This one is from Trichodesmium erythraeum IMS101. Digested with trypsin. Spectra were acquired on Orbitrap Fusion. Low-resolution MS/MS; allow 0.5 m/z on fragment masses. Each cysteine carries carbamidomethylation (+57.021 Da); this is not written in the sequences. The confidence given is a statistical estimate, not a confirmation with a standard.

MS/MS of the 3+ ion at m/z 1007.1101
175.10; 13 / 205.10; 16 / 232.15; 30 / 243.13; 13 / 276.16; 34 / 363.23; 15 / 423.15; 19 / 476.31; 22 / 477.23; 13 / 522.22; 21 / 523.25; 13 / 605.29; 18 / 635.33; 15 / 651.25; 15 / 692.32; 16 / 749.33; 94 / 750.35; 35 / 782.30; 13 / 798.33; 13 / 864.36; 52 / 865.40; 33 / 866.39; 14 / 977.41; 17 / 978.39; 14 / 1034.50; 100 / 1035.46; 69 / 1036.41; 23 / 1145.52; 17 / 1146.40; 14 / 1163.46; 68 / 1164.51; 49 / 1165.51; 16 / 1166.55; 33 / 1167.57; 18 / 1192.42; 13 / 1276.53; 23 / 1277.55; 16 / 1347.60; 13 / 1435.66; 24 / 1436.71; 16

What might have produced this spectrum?
* GFAFVEMESEDEETAAIEGLDGSELMGR: confident, 99%

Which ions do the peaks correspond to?
175.10 y1; 205.10 b2; 232.15 y2; 276.16 b3; 363.23 y3; 423.15 b4; 476.31 y4; 522.22 b5; 605.29 y5; 651.25 b6; 692.32 y6; 749.33 y7; 750.35 y7 isotope; 782.30 b7; 864.36 y8; 865.40 y8 isotope; 977.41 y9; 1034.50 y10; 1035.46 y10 isotope; 1145.52 y11-H2O; 1146.40 y11-H2O isotope; 1163.46 y11; 1276.53 y12; 1277.55 y12 isotope; 1347.60 y13